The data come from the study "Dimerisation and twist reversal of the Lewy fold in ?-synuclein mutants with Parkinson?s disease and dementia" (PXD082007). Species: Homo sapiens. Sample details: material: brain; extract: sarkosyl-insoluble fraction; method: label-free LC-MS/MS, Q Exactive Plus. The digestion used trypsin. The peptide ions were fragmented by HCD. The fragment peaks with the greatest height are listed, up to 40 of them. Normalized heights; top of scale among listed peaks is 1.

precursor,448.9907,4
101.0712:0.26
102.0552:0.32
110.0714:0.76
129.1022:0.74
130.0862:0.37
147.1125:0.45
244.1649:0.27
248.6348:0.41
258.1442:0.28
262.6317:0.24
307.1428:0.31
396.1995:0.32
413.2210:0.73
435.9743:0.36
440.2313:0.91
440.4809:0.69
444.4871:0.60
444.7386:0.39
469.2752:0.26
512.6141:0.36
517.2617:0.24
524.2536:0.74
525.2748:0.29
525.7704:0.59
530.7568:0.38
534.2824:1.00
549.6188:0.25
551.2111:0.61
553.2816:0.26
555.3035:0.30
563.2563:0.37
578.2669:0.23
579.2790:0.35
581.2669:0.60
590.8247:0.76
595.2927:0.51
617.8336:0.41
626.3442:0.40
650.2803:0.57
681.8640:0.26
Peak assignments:
147.1125,y1
534.2824,y8 2+
590.8247,y9 2+
626.3442,y10 2+
512.6141,y12 3+
555.3035,y13 3+
549.6188,b13 3+
129.1022,y1-H2O
130.0862,y1-NH3
258.1442,y2-H2O
525.2748,y8-H2O 2+
525.7704,y8-NH3 2+
396.1995,b3-H2O
524.2536,b4-H2O
262.6317,b4-H2O 2+
595.2927,b5-H2O
617.8336,b10-H2O 2+
681.8640,b11-H2O 2+
102.0552,a1
444.4871,precursor-H2O 4+
444.7386,precursor-NH3 4+
101.0712,imm(Q)
110.0714,imm(H)
ID: EQRQALQRELQHEK - 99%
Chemical formula: C74H125N27O25
Calculated monoisotopic mass: 1791.9340 Da
Cleavages seen: 6 of 13
Neutral mass: 1791.934 Da